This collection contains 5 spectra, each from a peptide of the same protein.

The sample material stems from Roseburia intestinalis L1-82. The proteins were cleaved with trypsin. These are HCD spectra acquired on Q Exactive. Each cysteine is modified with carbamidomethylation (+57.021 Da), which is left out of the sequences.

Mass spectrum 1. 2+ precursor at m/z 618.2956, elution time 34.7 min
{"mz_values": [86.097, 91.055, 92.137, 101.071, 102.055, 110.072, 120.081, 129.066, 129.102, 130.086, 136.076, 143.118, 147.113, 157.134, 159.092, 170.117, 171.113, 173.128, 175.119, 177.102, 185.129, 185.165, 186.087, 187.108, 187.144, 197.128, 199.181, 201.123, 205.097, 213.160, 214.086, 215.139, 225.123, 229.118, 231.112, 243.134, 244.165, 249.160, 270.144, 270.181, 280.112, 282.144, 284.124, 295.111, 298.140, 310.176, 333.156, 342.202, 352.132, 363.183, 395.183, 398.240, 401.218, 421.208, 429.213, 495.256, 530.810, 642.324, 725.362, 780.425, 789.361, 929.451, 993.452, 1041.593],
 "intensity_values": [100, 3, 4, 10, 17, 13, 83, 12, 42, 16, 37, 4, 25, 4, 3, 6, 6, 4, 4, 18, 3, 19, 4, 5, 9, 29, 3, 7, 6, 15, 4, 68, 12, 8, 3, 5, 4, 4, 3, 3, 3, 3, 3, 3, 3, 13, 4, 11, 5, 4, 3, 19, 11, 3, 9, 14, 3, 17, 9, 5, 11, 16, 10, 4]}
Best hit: EIGFM[Oxidation]FGQYK - very strong
Fragment assignments: 86.097 = immonium L/I | 101.071 = immonium Q | 102.055 = a1+ | 120.081 = immonium F | 129.102 = y1-H2O+ | 130.086 = y1-NH3+ | 136.076 = immonium Y | 143.118 = int(IG-CO) | 147.113 = y1+ | 171.113 = int(IG) | 177.102 = int(GF-CO) | 186.087 = int(GQ) | 205.097 = int(GF) | 215.139 = a2+ | 225.123 = b2-H2O+ | 243.134 = b2+ | 282.144 = b3-H2O+ | 295.111 = int(FM[Oxidation]) | 310.176 = y2+ | 333.156 = int(FGQ) | 352.132 = int(GFM[Oxidation]) | 363.183 = y6-CH4SO++ | 395.183 = y6++ | 421.208 = y3-NH3+ | 429.213 = b4-H2O+ | 495.256 = y4+ | 642.324 = y5+ | 725.362 = y6-CH4SO+ | 789.361 = y6+ | 929.451 = y8-CH4SO+ | 993.452 = y8+

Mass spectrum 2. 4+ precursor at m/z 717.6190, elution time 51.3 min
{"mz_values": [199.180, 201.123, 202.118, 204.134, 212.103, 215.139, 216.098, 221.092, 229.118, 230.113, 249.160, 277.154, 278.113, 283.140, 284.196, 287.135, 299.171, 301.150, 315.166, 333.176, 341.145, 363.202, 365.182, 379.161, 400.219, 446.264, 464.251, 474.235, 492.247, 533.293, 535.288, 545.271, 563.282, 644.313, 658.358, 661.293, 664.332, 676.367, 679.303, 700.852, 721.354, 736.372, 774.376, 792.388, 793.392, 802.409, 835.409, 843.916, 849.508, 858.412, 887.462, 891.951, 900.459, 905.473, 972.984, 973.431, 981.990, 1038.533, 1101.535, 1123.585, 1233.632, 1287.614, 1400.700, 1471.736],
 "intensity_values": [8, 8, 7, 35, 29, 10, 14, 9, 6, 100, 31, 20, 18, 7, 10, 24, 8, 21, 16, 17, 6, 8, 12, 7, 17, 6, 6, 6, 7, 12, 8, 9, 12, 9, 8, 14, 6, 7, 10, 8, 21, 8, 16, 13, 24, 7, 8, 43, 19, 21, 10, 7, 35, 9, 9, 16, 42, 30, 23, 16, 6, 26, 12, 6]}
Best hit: TQATGYGLLYLTNALWKDHGMSLEGK - very strong
Fragment assignments: 201.123 = int(SL) | 202.118 = a2+ | 204.134 = y2+ | 212.103 = b2-H2O+ | 215.139 = int(LT) | 216.098 = int(TN) | 221.092 = int(GY) | 230.113 = b2+ | 249.160 = int(LY-CO) | 277.154 = int(LY) | 278.113 = int(GYG) | 283.140 = b3-H2O+ | 284.196 = int(GLL) | 287.135 = int(TNA) | 299.171 = int(NAL) | 301.150 = b3+ | 315.166 = y3-H2O+ | 333.176 = y3+ | 379.161 = int(TGYG) | 400.219 = int(LTNA) | 446.264 = y4+ | 492.247 = int(YLTN) | 533.293 = y5+ | 644.313 = y11++ | 661.293 = b7-H2O+ | 664.332 = y6+ | 679.303 = b7+ | 700.852 = y12++ | 721.354 = y7+ | 736.372 = y13++ | 774.376 = b8-H2O+ | 792.388 = b8+ | 793.392 = y14++ | 835.409 = y15-NH3++ | 843.916 = y15++ | 858.412 = y8+ | 887.462 = b9-H2O+ | 891.951 = y16-NH3++ | 900.459 = y16++ | 905.473 = b9+ | 972.984 = y17-H2O++ | 981.990 = y17++ | 1038.533 = y18++ | 1101.535 = y10+ | 1123.585 = y20++ | 1233.632 = y22++ | 1287.614 = y11+ | 1400.700 = y12+ | 1471.736 = y13+

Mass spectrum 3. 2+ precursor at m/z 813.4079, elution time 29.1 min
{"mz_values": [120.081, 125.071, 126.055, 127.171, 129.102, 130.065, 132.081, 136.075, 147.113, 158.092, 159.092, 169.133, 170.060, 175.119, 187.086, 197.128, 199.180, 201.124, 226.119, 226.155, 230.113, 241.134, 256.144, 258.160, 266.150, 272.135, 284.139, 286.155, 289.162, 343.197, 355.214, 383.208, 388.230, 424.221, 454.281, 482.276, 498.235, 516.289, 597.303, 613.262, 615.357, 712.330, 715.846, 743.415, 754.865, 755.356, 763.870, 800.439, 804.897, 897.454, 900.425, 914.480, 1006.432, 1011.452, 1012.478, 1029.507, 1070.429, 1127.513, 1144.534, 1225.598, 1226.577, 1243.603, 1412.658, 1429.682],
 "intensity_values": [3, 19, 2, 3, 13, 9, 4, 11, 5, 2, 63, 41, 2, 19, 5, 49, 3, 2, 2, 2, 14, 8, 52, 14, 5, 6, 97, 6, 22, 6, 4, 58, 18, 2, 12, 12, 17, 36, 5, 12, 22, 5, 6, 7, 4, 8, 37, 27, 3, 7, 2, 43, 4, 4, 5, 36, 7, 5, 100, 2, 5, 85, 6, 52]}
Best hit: VPWVDDNGQVQVNR - very strong
Fragment assignments: 158.092 = y1-NH3+ | 159.092 = immonium W | 169.133 = a2+ | 175.119 = y1+ | 197.128 = b2+ | 256.144 = int(PW-CO) | 258.160 = int(WV-CO) | 272.135 = y2-NH3+ | 284.139 = int(PW) | 286.155 = int(WV) | 289.162 = y2+ | 355.214 = a3+ | 383.208 = b3+ | 388.230 = y3+ | 454.281 = a4+ | 482.276 = b4+ | 498.235 = int(PWVD) | 516.289 = y4+ | 597.303 = b5+ | 613.262 = int(PWVDD) | 615.357 = y5+ | 712.330 = b6+ | 743.415 = y6+ | 754.865 = y13-H2O++ | 755.356 = y13-NH3++ | 763.870 = y13++ | 800.439 = y7+ | 804.897 = precursor-NH3++ | 897.454 = y8-NH3+ | 914.480 = y8+ | 1011.452 = b9+ | 1012.478 = y9-NH3+ | 1029.507 = y9+ | 1127.513 = y10-NH3+ | 1144.534 = y10+ | 1225.598 = y11-H2O+ | 1226.577 = y11-NH3+ | 1243.603 = y11+ | 1412.658 = y12-NH3+ | 1429.682 = y12+

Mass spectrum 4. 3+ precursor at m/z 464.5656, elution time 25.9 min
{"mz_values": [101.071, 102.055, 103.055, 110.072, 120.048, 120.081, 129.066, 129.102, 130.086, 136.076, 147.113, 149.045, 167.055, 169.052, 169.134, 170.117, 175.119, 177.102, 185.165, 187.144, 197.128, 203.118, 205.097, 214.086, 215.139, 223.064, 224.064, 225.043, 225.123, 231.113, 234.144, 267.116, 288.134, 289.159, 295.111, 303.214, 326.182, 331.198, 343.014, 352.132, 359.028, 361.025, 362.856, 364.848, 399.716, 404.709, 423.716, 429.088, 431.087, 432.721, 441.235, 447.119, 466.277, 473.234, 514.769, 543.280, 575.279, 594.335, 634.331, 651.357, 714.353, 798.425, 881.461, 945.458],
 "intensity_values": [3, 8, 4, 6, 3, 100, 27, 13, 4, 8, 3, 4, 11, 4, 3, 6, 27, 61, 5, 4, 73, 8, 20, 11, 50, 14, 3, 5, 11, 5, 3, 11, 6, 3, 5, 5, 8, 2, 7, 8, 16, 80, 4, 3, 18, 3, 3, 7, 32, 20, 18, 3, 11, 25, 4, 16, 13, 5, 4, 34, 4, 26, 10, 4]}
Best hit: EIGFM[Oxidation]FGQYKR - very strong
Fragment assignments: 101.071 = immonium Q | 102.055 = a1+ | 120.081 = immonium F | 136.076 = immonium Y | 175.119 = y1+ | 215.139 = a2+ | 225.123 = b2-H2O+ | 289.159 = y4-NH3++ | 303.214 = y2+ | 326.182 = y5++ | 352.132 = int(GFM[Oxidation]) | 364.848 = y8+++ | 399.716 = y6++ | 441.235 = y7-CH4SO++ | 466.277 = y3+ | 473.234 = y7++ | 543.280 = y9-CH4SO++ | 575.279 = y9++ | 594.335 = y4+ | 634.331 = y5-NH3+ | 651.357 = y5+ | 798.425 = y6+ | 881.461 = y7-CH4SO+ | 945.458 = y7+

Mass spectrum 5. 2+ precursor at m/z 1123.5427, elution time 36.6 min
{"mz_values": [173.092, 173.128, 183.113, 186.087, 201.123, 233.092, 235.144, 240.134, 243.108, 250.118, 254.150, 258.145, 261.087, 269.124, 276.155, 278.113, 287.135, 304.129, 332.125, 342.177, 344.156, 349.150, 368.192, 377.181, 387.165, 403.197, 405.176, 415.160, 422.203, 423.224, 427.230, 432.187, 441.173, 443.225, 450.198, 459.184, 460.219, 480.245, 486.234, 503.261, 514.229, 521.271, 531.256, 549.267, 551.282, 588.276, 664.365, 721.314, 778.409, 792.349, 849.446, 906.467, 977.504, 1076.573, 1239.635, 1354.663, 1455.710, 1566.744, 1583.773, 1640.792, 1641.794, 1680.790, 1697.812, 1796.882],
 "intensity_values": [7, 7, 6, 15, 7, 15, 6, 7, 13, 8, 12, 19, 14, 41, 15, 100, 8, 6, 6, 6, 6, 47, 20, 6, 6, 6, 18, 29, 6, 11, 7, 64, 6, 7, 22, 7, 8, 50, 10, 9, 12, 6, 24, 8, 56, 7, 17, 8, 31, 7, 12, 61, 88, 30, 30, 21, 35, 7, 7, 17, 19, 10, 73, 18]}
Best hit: YNATVGGQTDYVAGANIAGFEK - very strong
Fragment assignments: 173.092 = int(AT) | 173.128 = int(TV-CO) | 183.113 = int(TV-H2O) | 186.087 = int(NA) | 201.123 = int(TV) | 243.108 = int(GGQ) | 250.118 = a2+ | 258.145 = y2-H2O+ | 261.087 = b2-NH3+ | 269.124 = int(NAT-H2O) | 276.155 = y2+ | 278.113 = b2+ | 287.135 = int(NAT) | 332.125 = b3-NH3+ | 342.177 = int(VGGQ) | 344.156 = int(GGQT) | 349.150 = b3+ | 405.176 = int(AGFE) | 422.203 = a4+ | 423.224 = y3+ | 432.187 = b4-H2O+ | 450.198 = b4+ | 480.245 = y4+ | 521.271 = a5+ | 531.256 = b5-H2O+ | 549.267 = b5+ | 551.282 = y5+ | 588.276 = b6-H2O+ | 664.365 = y6+ | 778.409 = y7+ | 849.446 = y8+ | 906.467 = y9+ | 977.504 = y10+ | 1076.573 = y11+ | 1239.635 = y12+ | 1354.663 = y13+ | 1455.710 = y14+ | 1566.744 = y15-NH3+ | 1583.773 = y15+ | 1640.792 = y16+ | 1641.794 = y16+ isotope | 1680.790 = y17-NH3+ | 1697.812 = y17+ | 1796.882 = y18+

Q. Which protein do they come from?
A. Glutamate dehydrogenase (gdh, C7G5J4).

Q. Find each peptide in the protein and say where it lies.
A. VPWVDDNGQVQVNR (63-76), EIGFMFGQYK (173-182), EIGFMFGQYKR (173-183), TQATGYGLLYLTNALWKDHGMSLEGK (206-231), YNATVGGQTDYVAGANIAGFEK (420-441).

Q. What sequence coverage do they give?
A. They account for 73 of the protein's 452 residues (16%).